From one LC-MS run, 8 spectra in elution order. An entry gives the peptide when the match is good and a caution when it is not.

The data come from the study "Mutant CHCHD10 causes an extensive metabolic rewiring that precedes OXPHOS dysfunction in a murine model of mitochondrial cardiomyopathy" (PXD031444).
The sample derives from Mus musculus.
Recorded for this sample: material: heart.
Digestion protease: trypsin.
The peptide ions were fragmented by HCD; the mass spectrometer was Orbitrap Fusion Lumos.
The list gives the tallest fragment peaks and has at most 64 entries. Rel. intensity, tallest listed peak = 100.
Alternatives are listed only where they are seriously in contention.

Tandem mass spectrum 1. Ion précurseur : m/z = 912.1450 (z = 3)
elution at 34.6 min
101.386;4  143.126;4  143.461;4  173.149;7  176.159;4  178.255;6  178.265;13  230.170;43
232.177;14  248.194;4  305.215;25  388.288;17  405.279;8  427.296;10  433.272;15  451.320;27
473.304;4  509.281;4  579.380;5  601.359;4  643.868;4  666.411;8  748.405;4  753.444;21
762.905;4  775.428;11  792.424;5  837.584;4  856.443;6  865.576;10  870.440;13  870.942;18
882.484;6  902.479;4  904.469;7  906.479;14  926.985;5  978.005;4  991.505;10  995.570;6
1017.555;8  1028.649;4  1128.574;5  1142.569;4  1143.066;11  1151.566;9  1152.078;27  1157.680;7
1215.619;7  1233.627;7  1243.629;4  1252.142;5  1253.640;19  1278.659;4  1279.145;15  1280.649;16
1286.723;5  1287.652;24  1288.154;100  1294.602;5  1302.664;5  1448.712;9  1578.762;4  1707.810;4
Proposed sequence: (+304.21)-QK(+304.21)YEESQSELESSQK(+304.21) + a sodium ion in place of a proton (+21.982 Da) (site open), 0.90
Explained peaks: y1 +K(+304.21) (451.320); y2 +Q (579.380); y3 +S (666.411); y4 +S (753.444); y5 +E (882.484); y6 +L (995.570); y8 +SE(+21.98) (1233.627); y10 +SQ (1448.712); b1 +(+304.21)-Q (433.272); b2 +K(+304.21) (865.576); b3 +Y (1028.649); b4 +E (1157.680); b5 +E (1286.723); b5++ (643.868); b9++ (870.440); b10++ +L (926.985); b11++ +E (991.505); b14++ +SSQ (1142.569); y7-H2O (1128.574); y8-H2O (1215.619); y14-NH3++ (1143.066); a1 (405.279); a2 (837.584); p-NH3+++ (906.479); tag ion (305.215); b9++ isotope (870.942)

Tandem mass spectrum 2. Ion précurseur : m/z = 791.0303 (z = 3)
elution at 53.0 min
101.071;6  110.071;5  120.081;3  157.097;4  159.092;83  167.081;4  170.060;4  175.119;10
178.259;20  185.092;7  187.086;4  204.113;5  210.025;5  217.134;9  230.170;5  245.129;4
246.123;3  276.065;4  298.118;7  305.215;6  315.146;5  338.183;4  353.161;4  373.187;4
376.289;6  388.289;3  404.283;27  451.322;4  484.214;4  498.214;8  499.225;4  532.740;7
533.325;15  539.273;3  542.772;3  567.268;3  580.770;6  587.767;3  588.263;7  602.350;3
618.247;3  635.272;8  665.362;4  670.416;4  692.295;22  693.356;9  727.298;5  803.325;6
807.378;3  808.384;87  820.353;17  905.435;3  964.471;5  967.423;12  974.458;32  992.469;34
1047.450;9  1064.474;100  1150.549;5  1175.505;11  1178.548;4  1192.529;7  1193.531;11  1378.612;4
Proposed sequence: (+304.21)-VEC(+57.02)DPSWQPFQGHC(+57.02)YR picked at isotope +1, 0.99
Modified residues: a TMTpro tag on the N-terminus, carbamidomethylation on C3 and carbamidomethylation on C14; Elemental formula: C98[13C]7H149N27[15N]2O30S2; Matched intensity: 86%; Bonds covered: 15 of 15; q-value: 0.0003
Explained peaks: y1 +R (175.119); y2 +Y (338.183); y3 +C(+57.02) (498.214); y4 +H (635.272); y5 +G (692.295); y6 +Q (820.353); y7 +F (967.423); y7++ (484.214); y8 +P (1064.474); y8++ (532.740); y9 +Q (1192.529); y10 +W (1378.612); b1 +(+304.21)-V (404.283); b2 +E (533.325); b3 +C(+57.02) (693.356); b4 +D (808.384); b5 +P (905.435); b6 +S (992.469); b7 +W (1178.548); y4-NH3 (618.247); y6-NH3 (803.325); y8-NH3 (1047.450); y9-NH3 (1175.505); b6-H2O (974.458); a1 (376.289); a3 (665.362); a6 (964.471); a7 (1150.549); int(PS-CO) (157.097); int(PS-H2O) (167.081); int(PS) (185.092); int(PF-CO) (217.134); int(PF) (245.129); int(C(+57.02)D) (276.065); int(WQ) (315.146); int(QPF) (373.187); int(PFQGH) (567.268); int(PFQGHC(+57.02)) (727.298); imm Q (101.071); imm H (110.071); imm F (120.081); imm W (159.092); tag ion (305.215); y9 isotope (1193.531)

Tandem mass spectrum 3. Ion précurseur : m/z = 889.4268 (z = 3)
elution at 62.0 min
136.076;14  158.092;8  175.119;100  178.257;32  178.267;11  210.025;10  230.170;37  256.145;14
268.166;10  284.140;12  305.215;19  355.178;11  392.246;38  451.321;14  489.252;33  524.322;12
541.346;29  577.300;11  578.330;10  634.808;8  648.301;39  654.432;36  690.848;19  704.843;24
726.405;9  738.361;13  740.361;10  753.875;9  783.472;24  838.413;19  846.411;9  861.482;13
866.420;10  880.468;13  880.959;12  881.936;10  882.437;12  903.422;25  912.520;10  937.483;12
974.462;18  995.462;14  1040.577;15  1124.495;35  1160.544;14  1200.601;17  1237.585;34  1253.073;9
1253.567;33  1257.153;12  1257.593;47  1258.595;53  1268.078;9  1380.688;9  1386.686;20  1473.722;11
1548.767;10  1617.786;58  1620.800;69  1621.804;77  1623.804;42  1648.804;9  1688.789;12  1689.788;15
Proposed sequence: (+304.21)-SGAGREDSAC(+57.02)IPWAYYSTVDR picked at isotope +1, 0.99
Modified residues: a TMTpro tag on the N-terminus and carbamidomethylation on C10; Elemental formula: C109[13C]7H174N30[15N]2O38S; Matched intensity: 40%; Bonds covered: 10 of 20; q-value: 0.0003
Explained peaks: y1 +R (175.119); y5 (577.300); y6 +Y (740.361); y7 +Y (903.422); y8 +A (974.462); y9 +W (1160.544); y10 +P (1257.593); y14 (1688.789); b1 +(+304.21)-S (392.246); b7++ (489.252); b10++ +SAC(+57.02) (648.301); b11++ +I (704.843); b13++ +PW (846.411); b14++ +A (881.936); y1-NH3 (158.092); b20-NH3++ (1237.585); int(PWA) (355.178); imm Y (136.076); tag ion (305.215); b14++ isotope (882.437); y10 isotope (1258.595); y14 isotope (1689.788)

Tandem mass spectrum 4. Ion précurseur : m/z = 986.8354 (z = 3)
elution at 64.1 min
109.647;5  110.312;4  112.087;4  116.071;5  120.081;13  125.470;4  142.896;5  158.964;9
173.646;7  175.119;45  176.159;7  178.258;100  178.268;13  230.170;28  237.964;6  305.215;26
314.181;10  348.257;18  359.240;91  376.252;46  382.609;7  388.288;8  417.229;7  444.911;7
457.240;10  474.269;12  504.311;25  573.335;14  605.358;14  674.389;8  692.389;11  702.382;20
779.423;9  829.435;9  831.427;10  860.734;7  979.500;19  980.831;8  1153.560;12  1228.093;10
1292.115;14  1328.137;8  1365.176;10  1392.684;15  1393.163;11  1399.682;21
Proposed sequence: (+304.21)-AQTSSAESSFSFC(+57.02)K(+304.21)EEVDALR picked at isotope +1, 0.99
Modified residues: a TMTpro tag on the N-terminus, carbamidomethylation on C13 and a TMTpro tag on K14; Elemental formula: C114[13C]14H203N29[15N]4O44S; Matched intensity: 56%; Bonds covered: 14 of 20; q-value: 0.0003
Explained peaks: y1 +R (175.119); y3 +AL (359.240); y4 +D (474.269); y5 +V (573.335); y6 +E (702.382); y7 +E (831.427); y11++ (829.435); b1 +(+304.21)-A (376.252); b2 +Q (504.311); b3 +T (605.358); b4 +S (692.389); b5 +S (779.423); b7 +AE (979.500); b9 +SS (1153.560); y4-NH3 (457.240); b4-H2O (674.389); a1 (348.257); p-NH3+++ (980.831); imm R-NH3 (112.087); imm F (120.081); tag ion (305.215)

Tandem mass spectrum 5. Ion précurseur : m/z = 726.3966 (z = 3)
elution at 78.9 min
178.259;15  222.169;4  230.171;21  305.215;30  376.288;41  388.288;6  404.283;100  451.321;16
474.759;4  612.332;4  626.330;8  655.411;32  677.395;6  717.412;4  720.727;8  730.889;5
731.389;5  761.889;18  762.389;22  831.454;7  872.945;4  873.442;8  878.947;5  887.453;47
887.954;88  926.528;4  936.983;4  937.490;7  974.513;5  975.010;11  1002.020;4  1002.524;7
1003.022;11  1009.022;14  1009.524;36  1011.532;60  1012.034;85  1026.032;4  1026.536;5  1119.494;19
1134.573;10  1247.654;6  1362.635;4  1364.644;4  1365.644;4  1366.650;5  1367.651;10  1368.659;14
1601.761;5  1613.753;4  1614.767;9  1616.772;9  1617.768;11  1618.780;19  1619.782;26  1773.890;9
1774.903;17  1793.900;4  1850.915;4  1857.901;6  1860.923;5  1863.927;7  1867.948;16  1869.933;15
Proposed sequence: (+304.21)-VPSENVLGEVGDGFK(+304.21), carrying a sodium ion in place of a proton (+21.982 Da) at an undetermined site, 0.90
Explained peaks: y1 +K(+304.21) (451.321); y3 +GF (655.411); y6 +VGD (926.528); y8 +GE(+21.98) (1134.573); y9 +L (1247.654); y11++ +NV (730.889); y14 +PSE (1773.890); y14++ (887.453); b1 +(+304.21)-V (404.283); b4 +PSE (717.412); b5 +N (831.454); y14-NH3++ (878.947); a1 (376.288); p-NH3+++ (720.727); tag ion (305.215); y11++ isotope (731.389); y14++ isotope (887.954); y14 isotope (1774.903)

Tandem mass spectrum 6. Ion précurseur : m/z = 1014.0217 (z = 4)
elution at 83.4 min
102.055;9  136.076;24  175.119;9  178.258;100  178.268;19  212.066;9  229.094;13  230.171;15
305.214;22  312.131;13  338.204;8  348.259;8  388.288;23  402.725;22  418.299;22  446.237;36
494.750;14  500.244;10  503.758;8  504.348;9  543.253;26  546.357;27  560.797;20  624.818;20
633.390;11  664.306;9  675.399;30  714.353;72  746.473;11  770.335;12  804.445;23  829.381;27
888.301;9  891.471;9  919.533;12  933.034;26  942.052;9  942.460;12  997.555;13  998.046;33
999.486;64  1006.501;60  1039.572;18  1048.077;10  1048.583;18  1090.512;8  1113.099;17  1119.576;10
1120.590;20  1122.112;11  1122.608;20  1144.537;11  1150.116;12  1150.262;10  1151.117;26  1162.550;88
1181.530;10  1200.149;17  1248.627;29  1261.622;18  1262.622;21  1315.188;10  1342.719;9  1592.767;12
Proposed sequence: (+304.21)-LQEESDLELAK(+304.21)ETFGVNNTVYGIDAM(+15.99)NPSSR picked at isotope +1, 0.85
Modified residues: a TMTpro tag on the N-terminus, a TMTpro tag on K11 and oxidation on M26; Elemental formula: C162[13C]14H281N41[15N]4O61S; Matched intensity: 58%; Bonds covered: 14 of 30; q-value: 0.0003
Explained peaks: y1 +R (175.119); y4 +PSS (446.237); b1 +(+304.21)-L (418.299); b2 +Q (546.357); b3 +E (675.399); b4 +E (804.445); b5 +S (891.471); b6 +D (1006.501); b7 +L (1119.576); b8 +E (1248.627); b11++ +LAK(+304.21) (933.034); b12++ +E (997.555); b13++ +T (1048.077); b15++ +FG (1150.116); y5-NH3 (543.253); y7-CH4SO (714.353); y8-CH4SO (829.381); y9-CH4SO (942.460); y10-CH4SO (999.486); y11-CH4SO (1162.550); y12-CH4SO (1261.622); b13-NH3++ (1039.572); b14-NH3++ (1113.099); int(AK(+304.21)E) (633.390); int(ELAK(+304.21)) (746.473); imm E (102.055); imm Y (136.076); tag ion (305.214); b13++ isotope (1048.583); y12-CH4SO isotope (1262.622)

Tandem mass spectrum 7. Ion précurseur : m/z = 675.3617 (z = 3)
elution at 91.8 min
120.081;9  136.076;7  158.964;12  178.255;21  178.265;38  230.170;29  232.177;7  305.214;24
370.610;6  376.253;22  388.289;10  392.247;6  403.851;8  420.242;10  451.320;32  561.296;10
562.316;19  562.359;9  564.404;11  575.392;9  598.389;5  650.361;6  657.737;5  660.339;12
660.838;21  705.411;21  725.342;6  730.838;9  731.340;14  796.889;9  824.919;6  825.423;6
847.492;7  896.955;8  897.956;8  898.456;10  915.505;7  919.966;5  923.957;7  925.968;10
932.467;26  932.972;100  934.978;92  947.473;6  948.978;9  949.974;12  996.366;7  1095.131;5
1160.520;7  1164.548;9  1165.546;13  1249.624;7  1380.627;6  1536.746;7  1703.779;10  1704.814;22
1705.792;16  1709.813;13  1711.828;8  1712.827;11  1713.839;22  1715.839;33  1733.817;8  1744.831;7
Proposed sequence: (+304.21)-AITDAAMMAEELK(+304.21), carrying a sodium ion in place of a proton (+21.982 Da) at an undetermined site, 0.40
Explained peaks: y1 +K(+304.21) (451.320); y2 +L (564.404); y5 +AE(+21.98)E (915.505); y9++ (660.339); y12++ +ITD (824.919); b1 +(+304.21)-A (376.253); b4 +ITD (705.411); b6 +AA (847.492); tag ion (305.214); y12++ isotope (825.423)

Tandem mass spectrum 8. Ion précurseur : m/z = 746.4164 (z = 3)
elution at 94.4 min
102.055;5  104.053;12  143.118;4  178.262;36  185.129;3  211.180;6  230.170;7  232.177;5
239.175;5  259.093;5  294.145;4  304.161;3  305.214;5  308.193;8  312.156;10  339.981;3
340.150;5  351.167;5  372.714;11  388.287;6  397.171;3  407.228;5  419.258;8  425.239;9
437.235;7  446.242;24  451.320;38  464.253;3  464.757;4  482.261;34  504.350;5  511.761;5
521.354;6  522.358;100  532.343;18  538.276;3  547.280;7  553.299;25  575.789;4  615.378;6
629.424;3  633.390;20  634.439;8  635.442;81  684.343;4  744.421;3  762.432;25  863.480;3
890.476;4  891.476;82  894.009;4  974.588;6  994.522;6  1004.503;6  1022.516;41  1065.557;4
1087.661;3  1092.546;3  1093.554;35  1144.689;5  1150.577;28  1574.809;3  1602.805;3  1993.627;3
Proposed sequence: (+304.21)-NLTEEMAGLD(-18.01)EIIAK(+304.21), 0.55 / (+304.21)-NLTEEMAGLDE(-18.01)IIAK(+304.21), 0.30
The doubt is over which residue is modified.
Explained peaks, taking the likeliest candidate: y1 +K(+304.21) (451.320); y2 +A (522.358); y3 +I (635.442); y6 +D(-18.01)EI (974.588); y7 +L (1087.661); y8 +G (1144.689); b1 +(+304.21)-N (419.258); b2 +L (532.343); b3 +T (633.390); b4 +E (762.432); b5 +E (891.476); b6 +M (1022.516); b7 +A (1093.554); b8 +G (1150.577); b12 (1602.805); b3-H2O (615.378); b4-H2O (744.421); b6-H2O (1004.503); a2 (504.350); a5 (863.480); a6 (994.522); a7 (1065.557); a12 (1574.809); int(IA) (185.129); int(EE) (259.093); int(LD(-18.01)E) (340.150); int(GLD(-18.01)E) (397.171); imm E (102.055); imm M (104.053); tag ion (305.214)